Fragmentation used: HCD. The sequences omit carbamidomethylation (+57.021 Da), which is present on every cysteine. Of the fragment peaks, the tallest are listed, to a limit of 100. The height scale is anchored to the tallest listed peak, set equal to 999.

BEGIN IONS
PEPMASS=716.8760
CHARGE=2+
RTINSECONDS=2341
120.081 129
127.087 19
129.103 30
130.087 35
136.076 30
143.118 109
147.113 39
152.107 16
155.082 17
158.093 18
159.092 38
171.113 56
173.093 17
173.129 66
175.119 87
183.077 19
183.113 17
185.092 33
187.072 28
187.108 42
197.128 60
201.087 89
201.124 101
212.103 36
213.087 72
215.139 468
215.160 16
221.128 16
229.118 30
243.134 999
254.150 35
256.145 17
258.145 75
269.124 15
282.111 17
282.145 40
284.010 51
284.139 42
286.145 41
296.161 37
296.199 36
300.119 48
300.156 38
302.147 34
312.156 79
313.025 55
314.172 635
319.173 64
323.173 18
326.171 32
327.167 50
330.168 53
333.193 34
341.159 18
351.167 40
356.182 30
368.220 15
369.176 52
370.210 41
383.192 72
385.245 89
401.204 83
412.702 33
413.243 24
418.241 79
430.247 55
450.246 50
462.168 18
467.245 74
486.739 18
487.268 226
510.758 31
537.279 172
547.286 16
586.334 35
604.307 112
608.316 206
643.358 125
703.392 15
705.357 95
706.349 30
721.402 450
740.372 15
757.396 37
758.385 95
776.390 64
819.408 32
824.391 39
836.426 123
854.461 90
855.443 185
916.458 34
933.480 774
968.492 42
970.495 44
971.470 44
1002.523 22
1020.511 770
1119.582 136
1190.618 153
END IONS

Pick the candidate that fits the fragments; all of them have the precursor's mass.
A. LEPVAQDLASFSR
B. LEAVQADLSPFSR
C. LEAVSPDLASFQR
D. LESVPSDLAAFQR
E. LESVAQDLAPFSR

C. For the b and y ions, the match counts are 4 for A, 8 for B, 15 for C, 5 for D and 6 for E.

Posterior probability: 0.99
Assignments: 120.081 immonium F, 143.118 int. AV-CO, 158.093 y1-NH3, 171.113 int. AV, 173.093 int. EA-CO, 175.119 y1, 183.077 int. EA-H2O, 185.092 int. SP, 187.108 int. VS, 201.087 int. EA, 201.124 int. DL-CO, 213.087 int. PD, 215.139 a2, 229.118 int. DL, 243.134 b2, 258.145 int. AVS, 282.111 int. SPD-H2O, 282.145 int. EAV-H2O, 296.161 b3-H2O, 300.119 int. SPD, 300.156 int. EAV, 314.172 b3, 326.171 int. PDL, 385.245 a4, 413.243 b4, 450.246 y3, 467.245 y8 2+, 510.758 y9 2+, 537.279 y4, 608.316 y5, 703.392 y6-H2O, 721.402 y6, 819.408 y7-NH3, 836.426 y7, 916.458 y8-NH3, 933.480 y8, 1020.511 y9, 1119.582 y10, 1190.618 y11